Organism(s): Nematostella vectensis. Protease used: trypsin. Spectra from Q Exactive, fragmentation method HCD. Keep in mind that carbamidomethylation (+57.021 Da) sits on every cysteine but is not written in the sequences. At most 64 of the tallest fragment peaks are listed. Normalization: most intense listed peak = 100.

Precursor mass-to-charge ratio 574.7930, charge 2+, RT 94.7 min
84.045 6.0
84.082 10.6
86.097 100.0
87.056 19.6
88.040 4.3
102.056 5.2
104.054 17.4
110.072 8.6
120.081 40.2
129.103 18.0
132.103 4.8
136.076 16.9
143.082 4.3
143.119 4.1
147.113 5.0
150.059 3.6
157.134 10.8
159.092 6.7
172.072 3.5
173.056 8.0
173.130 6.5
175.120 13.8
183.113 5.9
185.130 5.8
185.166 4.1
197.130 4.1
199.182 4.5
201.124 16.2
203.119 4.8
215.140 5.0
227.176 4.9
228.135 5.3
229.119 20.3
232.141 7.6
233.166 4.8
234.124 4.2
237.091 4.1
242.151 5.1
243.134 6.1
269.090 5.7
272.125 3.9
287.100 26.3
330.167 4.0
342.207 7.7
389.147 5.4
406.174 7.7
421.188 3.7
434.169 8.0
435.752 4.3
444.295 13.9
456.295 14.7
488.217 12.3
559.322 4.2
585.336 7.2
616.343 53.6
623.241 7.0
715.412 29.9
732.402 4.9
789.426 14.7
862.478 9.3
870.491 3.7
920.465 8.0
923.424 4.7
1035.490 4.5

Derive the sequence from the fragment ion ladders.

Neutral precursor mass: 1147.571 Da, from m/z 574.7930 at charge 2+.

Reading the y ions from the C-terminus, with water plus a proton (19.018) as the start:
y1 175.120: +156.102 = R
y2 232.141: +57.021 = G
y4 444.295: +212.154 = a gap that fits L/I + V (order open)
y5 559.322: +115.027 = D
y6 616.343: +57.021 = G
y7 715.412: +99.069 = V
y8 862.478: +147.066 = F
MH+ - last y ion: 286.10 = a stretch of undetermined residues

b series from the N-terminal end, starting value H+ (1.007):
b2 173.056: +172.049 = a gap that fits D + G (order open)
b3 287.100: +114.044 = N
b4 434.169: +147.069 = F

So far the sequence reads (172.049 Da)NFVGD(212.154 Da)GR, with masses in place of the unread parts.

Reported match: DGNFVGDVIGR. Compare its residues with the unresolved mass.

- DG: calculated 172.048, observed 172.049
- VI: calculated 212.152, observed 212.154
Whole peptide: calculated 1147.562 Da, measured 1147.571.

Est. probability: 0.99
Marked peaks:
  86.097 imm L/I
  87.056 imm N
  88.040 a1
  120.081 imm F
  172.072 GN internal
  173.056 b2
  175.120 y1
  232.141 y2
  269.090 b3-H2O
  272.125 VGD internal
  287.100 b3
  406.174 a4
  434.169 b4
  444.295 y4
  559.322 y5
  616.343 y6
  715.412 y7
  862.478 y8